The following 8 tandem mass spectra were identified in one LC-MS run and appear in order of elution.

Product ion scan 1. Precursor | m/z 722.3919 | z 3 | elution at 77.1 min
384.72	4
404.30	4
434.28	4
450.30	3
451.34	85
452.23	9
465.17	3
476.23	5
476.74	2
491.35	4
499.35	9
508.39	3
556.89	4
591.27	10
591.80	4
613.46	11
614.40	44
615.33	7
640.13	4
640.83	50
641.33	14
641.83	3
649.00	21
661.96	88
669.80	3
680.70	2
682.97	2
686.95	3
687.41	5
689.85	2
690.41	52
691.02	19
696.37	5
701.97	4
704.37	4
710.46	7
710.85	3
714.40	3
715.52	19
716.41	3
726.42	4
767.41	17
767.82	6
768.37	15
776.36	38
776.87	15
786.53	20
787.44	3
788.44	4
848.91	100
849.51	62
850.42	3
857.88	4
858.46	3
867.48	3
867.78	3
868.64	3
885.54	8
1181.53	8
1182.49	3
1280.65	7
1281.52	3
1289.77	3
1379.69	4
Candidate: [TMTpro]-VSPEAYDDVVATYK[TMTpro] [99%]
Assigned peaks:
384.72	4	?
404.30	4	b1
434.28	4	?
450.30	3	?
451.34	85	y1
452.23	9	y1 M+1
465.17	3	?
476.23	5	?
476.74	2	?
491.35	4	b2
499.35	9	?
508.39	3	?
556.89	4	?
591.27	10	b8²⁺
591.80	4	?
613.46	11	?
614.40	44	y2
615.33	7	y2 M+1
640.13	4	?
640.83	50	b9²⁺
641.33	14	?
641.83	3	?
649.00	21	?
661.96	88	?
669.80	3	?
680.70	2	?
682.97	2	?
686.95	3	?
687.41	5	?
689.85	2	?
690.41	52	b10²⁺
691.02	19	?
696.37	5	?
701.97	4	?
704.37	4	?
710.46	7	?
710.85	3	?
714.40	3	?
715.52	19	y3
716.41	3	y3 M+1
726.42	4	?
767.41	17	b12-H2O²⁺
767.82	6	?
768.37	15	?
776.36	38	b12²⁺
776.87	15	?
786.53	20	y4
787.44	3	y4 M+1
788.44	4	b5
848.91	100	b13-H2O²⁺
849.51	62	?
850.42	3	?
857.88	4	?
858.46	3	?
867.48	3	?
867.78	3	?
868.64	3	?
885.54	8	y5
1181.53	8	b8
1182.49	3	b8 M+1
1280.65	7	b9
1281.52	3	b9 M+1
1289.77	3	?
1379.69	4	b10

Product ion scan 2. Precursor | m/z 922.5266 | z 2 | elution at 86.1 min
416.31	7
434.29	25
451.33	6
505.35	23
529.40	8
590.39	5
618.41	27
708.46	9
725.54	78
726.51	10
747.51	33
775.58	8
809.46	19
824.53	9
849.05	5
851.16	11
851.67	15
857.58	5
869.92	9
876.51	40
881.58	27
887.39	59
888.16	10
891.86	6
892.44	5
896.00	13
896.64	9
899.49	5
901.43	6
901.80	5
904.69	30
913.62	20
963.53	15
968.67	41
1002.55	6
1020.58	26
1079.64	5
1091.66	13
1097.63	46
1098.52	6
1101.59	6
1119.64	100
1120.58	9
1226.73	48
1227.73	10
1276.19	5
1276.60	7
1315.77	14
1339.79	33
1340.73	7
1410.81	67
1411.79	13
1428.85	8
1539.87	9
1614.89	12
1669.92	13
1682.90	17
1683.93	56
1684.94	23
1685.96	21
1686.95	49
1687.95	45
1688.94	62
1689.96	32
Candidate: [TMTpro]-EALEESGVPVLGALR [99%]
Assigned peaks:
416.31	7	y4
434.29	25	b1
451.33	6	?
505.35	23	b2
529.40	8	y5
590.39	5	a3
618.41	27	b3
708.46	9	y7-NH3
725.54	78	y7
726.51	10	y7 M+1
747.51	33	b4
775.58	8	?
809.46	19	?
824.53	9	y8
849.05	5	?
851.16	11	?
851.67	15	?
857.58	5	?
869.92	9	?
876.51	40	b5
881.58	27	y9
887.39	59	?
888.16	10	?
891.86	6	?
892.44	5	?
896.00	13	?
896.64	9	?
899.49	5	?
901.43	6	?
901.80	5	?
904.69	30	?
913.62	20	precursor-H2O²⁺
963.53	15	b6
968.67	41	y10
1002.55	6	b7-H2O
1020.58	26	b7
1079.64	5	y11-H2O
1091.66	13	a8
1097.63	46	y11
1098.52	6	y11 M+1
1101.59	6	b8-H2O
1119.64	100	b8
1120.58	9	b8 M+1
1226.73	48	y12
1227.73	10	y12 M+1
1276.19	5	?
1276.60	7	?
1315.77	14	b10
1339.79	33	y13
1340.73	7	y13 M+1
1410.81	67	y14
1411.79	13	y14 M+1
1428.85	8	b11
1539.87	9	?
1614.89	12	?
1669.92	13	b14
1682.90	17	?
1683.93	56	?
1684.94	23	?
1685.96	21	?
1686.95	49	?
1687.95	45	?
1688.94	62	?
1689.96	32	?

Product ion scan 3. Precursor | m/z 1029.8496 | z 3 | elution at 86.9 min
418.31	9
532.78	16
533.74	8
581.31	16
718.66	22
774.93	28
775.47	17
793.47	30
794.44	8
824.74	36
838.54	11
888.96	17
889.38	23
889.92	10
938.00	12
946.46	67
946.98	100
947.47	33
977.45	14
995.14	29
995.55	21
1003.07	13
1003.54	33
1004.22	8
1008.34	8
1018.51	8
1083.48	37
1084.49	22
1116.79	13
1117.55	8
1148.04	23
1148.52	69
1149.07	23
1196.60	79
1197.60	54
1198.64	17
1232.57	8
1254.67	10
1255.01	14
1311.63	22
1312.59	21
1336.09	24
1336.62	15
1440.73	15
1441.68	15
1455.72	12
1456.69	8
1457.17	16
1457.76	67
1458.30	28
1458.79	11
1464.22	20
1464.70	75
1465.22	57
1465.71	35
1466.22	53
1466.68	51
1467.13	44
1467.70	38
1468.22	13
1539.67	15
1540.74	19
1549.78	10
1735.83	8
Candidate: [TMTpro]-IYPDRDGQWIVEDLGSTNGTYLDR [99%]
Assigned peaks:
418.31	9	b1
532.78	16	b6²⁺
533.74	8	?
581.31	16	b2
718.66	22	b9²⁺
774.93	28	b10²⁺
775.47	17	?
793.47	30	b4
794.44	8	b4 M+1
824.74	36	b11²⁺
838.54	11	y7
888.96	17	?
889.38	23	b12²⁺
889.92	10	?
938.00	12	?
946.46	67	?
946.98	100	b13²⁺
947.47	33	?
977.45	14	?
995.14	29	?
995.55	21	?
1003.07	13	b14²⁺
1003.54	33	?
1004.22	8	?
1008.34	8	?
1018.51	8	?
1083.48	37	y10
1084.49	22	y10 M+1
1116.79	13	b17-H2O²⁺
1117.55	8	?
1148.04	23	?
1148.52	69	y20²⁺
1149.07	23	?
1196.60	79	y11
1197.60	54	y11 M+1
1198.64	17	?
1232.57	8	b8-NH3
1254.67	10	?
1255.01	14	?
1311.63	22	y12
1312.59	21	y12 M+1
1336.09	24	y23²⁺
1336.62	15	?
1440.73	15	y13
1441.68	15	y13 M+1
1455.72	12	?
1456.69	8	?
1457.17	16	b23²⁺
1457.76	67	?
1458.30	28	?
1458.79	11	?
1464.22	20	?
1464.70	75	?
1465.22	57	?
1465.71	35	?
1466.22	53	?
1466.68	51	?
1467.13	44	?
1467.70	38	?
1468.22	13	?
1539.67	15	y14
1540.74	19	?
1549.78	10	?
1735.83	8	?

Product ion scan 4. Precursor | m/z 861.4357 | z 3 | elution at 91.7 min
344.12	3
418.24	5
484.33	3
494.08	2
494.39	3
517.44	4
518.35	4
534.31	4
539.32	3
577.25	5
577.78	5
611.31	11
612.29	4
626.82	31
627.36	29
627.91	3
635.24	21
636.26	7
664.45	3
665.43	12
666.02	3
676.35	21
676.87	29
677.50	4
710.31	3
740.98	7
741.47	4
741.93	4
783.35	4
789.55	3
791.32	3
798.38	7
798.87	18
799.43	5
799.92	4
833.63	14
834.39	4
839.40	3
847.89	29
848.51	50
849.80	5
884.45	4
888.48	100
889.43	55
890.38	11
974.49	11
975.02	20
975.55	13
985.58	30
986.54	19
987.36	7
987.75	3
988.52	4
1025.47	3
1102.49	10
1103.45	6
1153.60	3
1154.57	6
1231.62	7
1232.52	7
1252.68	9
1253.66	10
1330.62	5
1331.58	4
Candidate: [TMTpro]-FSPFTTPAVVEDVPGVTDDER [99%]
Assigned peaks:
344.12	3	?
418.24	5	?
484.33	3	?
494.08	2	?
494.39	3	?
517.44	4	?
518.35	4	?
534.31	4	y4
539.32	3	b2
577.25	5	?
577.78	5	?
611.31	11	?
612.29	4	?
626.82	31	b9²⁺
627.36	29	?
627.91	3	?
635.24	21	y5
636.26	7	?
664.45	3	?
665.43	12	?
666.02	3	y12²⁺
676.35	21	?
676.87	29	b10²⁺
677.50	4	?
710.31	3	?
740.98	7	b11²⁺
741.47	4	?
741.93	4	?
783.35	4	b4
789.55	3	?
791.32	3	y7
798.38	7	?
798.87	18	b12²⁺
799.43	5	?
799.92	4	?
833.63	14	?
834.39	4	?
839.40	3	?
847.89	29	b13²⁺
848.51	50	?
849.80	5	?
884.45	4	b5
888.48	100	y8
889.43	55	y8 M+1
890.38	11	?
974.49	11	?
975.02	20	b16²⁺
975.55	13	?
985.58	30	b6
986.54	19	b6 M+1
987.36	7	?
987.75	3	?
988.52	4	?
1025.47	3	?
1102.49	10	y10
1103.45	6	y10 M+1
1153.60	3	b8
1154.57	6	?
1231.62	7	y11
1232.52	7	?
1252.68	9	b9
1253.66	10	?
1330.62	5	y12
1331.58	4	y12 M+1

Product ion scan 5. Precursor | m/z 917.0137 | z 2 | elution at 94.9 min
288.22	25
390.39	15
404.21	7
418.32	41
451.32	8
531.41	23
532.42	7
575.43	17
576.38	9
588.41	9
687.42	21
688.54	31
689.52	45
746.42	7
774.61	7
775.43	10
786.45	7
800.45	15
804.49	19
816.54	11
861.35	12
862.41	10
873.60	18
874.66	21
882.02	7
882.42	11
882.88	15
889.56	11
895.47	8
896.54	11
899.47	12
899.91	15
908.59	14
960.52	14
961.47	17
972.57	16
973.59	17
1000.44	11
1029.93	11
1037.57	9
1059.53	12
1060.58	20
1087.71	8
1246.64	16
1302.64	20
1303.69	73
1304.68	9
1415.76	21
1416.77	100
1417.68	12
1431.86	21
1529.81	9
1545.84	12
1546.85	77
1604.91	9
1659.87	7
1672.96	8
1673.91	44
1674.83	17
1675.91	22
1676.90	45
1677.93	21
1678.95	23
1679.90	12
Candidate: [TMTpro]-IIGWVVNTQDDLR [99%]
Assigned peaks:
288.22	25	y2
390.39	15	a1
404.21	7	?
418.32	41	b1
451.32	8	?
531.41	23	b2
532.42	7	b2 M+1
575.43	17	?
576.38	9	?
588.41	9	b3
687.42	21	?
688.54	31	?
689.52	45	?
746.42	7	a4
774.61	7	b4
775.43	10	?
786.45	7	?
800.45	15	?
804.49	19	?
816.54	11	?
861.35	12	y7
862.41	10	?
873.60	18	b5
874.66	21	?
882.02	7	?
882.42	11	?
882.88	15	?
889.56	11	?
895.47	8	?
896.54	11	?
899.47	12	?
899.91	15	?
908.59	14	?
960.52	14	y8
961.47	17	?
972.57	16	b6
973.59	17	?
1000.44	11	?
1029.93	11	?
1037.57	9	?
1059.53	12	y9
1060.58	20	?
1087.71	8	?
1246.64	16	?
1302.64	20	y11
1303.69	73	?
1304.68	9	?
1415.76	21	y12
1416.77	100	?
1417.68	12	?
1431.86	21	?
1529.81	9	?
1545.84	12	b11
1546.85	77	?
1604.91	9	?
1659.87	7	?
1672.96	8	?
1673.91	44	?
1674.83	17	?
1675.91	22	?
1676.90	45	?
1677.93	21	?
1678.95	23	?
1679.90	12	?

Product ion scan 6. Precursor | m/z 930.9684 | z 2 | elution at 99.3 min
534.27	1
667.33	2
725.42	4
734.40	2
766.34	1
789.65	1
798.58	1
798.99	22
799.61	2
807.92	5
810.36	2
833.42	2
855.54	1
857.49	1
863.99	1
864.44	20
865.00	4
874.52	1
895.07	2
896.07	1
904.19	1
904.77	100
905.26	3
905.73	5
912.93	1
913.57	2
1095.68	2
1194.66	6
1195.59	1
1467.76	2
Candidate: [TMTpro]-VDGAWVYVDGTFID [90%]
Assigned peaks:
534.27	1	?
667.33	2	y6
725.42	4	?
734.40	2	?
766.34	1	?
789.65	1	?
798.58	1	?
798.99	22	?
799.61	2	?
807.92	5	?
810.36	2	?
833.42	2	b5
855.54	1	?
857.49	1	?
863.99	1	?
864.44	20	b13²⁺
865.00	4	?
874.52	1	?
895.07	2	?
896.07	1	?
904.19	1	?
904.77	100	?
905.26	3	?
905.73	5	?
912.93	1	?
913.57	2	?
1095.68	2	b7
1194.66	6	b8
1195.59	1	b8 M+1
1467.76	2	b11

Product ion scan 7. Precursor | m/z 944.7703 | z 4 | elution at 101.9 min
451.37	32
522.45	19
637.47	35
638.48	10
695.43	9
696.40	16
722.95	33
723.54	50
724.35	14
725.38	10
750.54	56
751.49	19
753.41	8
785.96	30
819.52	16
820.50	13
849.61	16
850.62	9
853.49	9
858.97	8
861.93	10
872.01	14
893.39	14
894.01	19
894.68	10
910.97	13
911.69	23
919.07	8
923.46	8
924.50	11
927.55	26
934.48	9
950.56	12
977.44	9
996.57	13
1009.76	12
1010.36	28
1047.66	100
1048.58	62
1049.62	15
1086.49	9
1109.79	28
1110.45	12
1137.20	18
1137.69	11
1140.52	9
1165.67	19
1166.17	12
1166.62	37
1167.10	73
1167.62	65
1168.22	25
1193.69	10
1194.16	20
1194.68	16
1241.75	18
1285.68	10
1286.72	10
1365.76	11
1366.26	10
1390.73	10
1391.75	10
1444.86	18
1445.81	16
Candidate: [TMTpro]-DSQAIDLPM[Oxidation]VGGPIAIGYNVPGVDNLVLDAK[TMTpro] [90%]
Assigned peaks:
451.37	32	y1
522.45	19	y2
637.47	35	y3
638.48	10	y3 M+1
695.43	9	?
696.40	16	?
722.95	33	y11²⁺
723.54	50	?
724.35	14	?
725.38	10	?
750.54	56	y4
751.49	19	y4 M+1
753.41	8	?
785.96	30	?
819.52	16	b5
820.50	13	?
849.61	16	y5
850.62	9	y5 M+1
853.49	9	?
858.97	8	?
861.93	10	?
872.01	14	?
893.39	14	?
894.01	19	?
894.68	10	?
910.97	13	?
911.69	23	?
919.07	8	?
923.46	8	?
924.50	11	?
927.55	26	?
934.48	9	b6
950.56	12	?
977.44	9	?
996.57	13	?
1009.76	12	?
1010.36	28	?
1047.66	100	b7
1048.58	62	b7 M+1
1049.62	15	?
1086.49	9	?
1109.79	28	?
1110.45	12	?
1137.20	18	?
1137.69	11	?
1140.52	9	?
1165.67	19	?
1166.17	12	?
1166.62	37	?
1167.10	73	b20²⁺
1167.62	65	?
1168.22	25	?
1193.69	10	y21²⁺
1194.16	20	?
1194.68	16	?
1241.75	18	?
1285.68	10	?
1286.72	10	?
1365.76	11	?
1366.26	10	?
1390.73	10	b10
1391.75	10	b10 M+1
1444.86	18	y11
1445.81	16	y11 M+1

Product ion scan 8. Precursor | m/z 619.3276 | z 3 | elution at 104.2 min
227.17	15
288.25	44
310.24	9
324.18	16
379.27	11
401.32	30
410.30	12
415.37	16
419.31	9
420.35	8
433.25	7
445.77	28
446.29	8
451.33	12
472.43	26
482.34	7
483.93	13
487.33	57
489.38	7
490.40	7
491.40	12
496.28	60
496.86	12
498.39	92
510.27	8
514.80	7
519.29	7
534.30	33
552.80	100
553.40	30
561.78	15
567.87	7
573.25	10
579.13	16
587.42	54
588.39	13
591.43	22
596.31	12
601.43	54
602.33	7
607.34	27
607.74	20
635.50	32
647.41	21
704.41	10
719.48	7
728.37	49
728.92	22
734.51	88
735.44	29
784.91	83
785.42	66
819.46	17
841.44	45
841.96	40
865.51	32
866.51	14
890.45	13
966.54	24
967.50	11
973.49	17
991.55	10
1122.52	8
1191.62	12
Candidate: [TMTpro]-NDIGDATMFWLLR [99%]
Assigned peaks:
227.17	15	?
288.25	44	y2
310.24	9	?
324.18	16	b3²⁺
379.27	11	?
401.32	30	y3
410.30	12	?
415.37	16	?
419.31	9	b1
420.35	8	?
433.25	7	y6²⁺
445.77	28	b6²⁺
446.29	8	?
451.33	12	?
472.43	26	?
482.34	7	?
483.93	13	y7²⁺
487.33	57	b7-H2O²⁺
489.38	7	?
490.40	7	?
491.40	12	?
496.28	60	b7²⁺
496.86	12	?
498.39	92	?
510.27	8	y8-H2O²⁺
514.80	7	?
519.29	7	y8²⁺
534.30	33	b2
552.80	100	b8-H2O²⁺
553.40	30	?
561.78	15	b8²⁺
567.87	7	y9-H2O²⁺
573.25	10	?
579.13	16	?
587.42	54	y4
588.39	13	y4 M+1
591.43	22	?
596.31	12	y10-H2O²⁺
601.43	54	?
602.33	7	?
607.34	27	?
607.74	20	?
635.50	32	b9²⁺
647.41	21	b3
704.41	10	b4
719.48	7	?
728.37	49	b10²⁺
728.92	22	?
734.51	88	y5
735.44	29	y5 M+1
784.91	83	b11²⁺
785.42	66	?
819.46	17	b5
841.44	45	b12²⁺
841.96	40	?
865.51	32	y6
866.51	14	y6 M+1
890.45	13	b6
966.54	24	y7
967.50	11	y7 M+1
973.49	17	b7-H2O
991.55	10	b7
1122.52	8	b8
1191.62	12	y10-H2O

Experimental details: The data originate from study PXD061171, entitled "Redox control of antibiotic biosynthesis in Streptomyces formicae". The sample analysed here came from Streptomyces formicae. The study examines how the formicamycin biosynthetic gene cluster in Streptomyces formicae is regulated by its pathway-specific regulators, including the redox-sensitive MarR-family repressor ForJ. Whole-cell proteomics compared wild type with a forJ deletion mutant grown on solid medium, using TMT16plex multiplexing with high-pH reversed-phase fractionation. Cleavage enzyme: trypsin. MS/MS on Orbitrap Eclipse, fragmentation by CID. The fragment scans are low resolution (about ±0.5 m/z).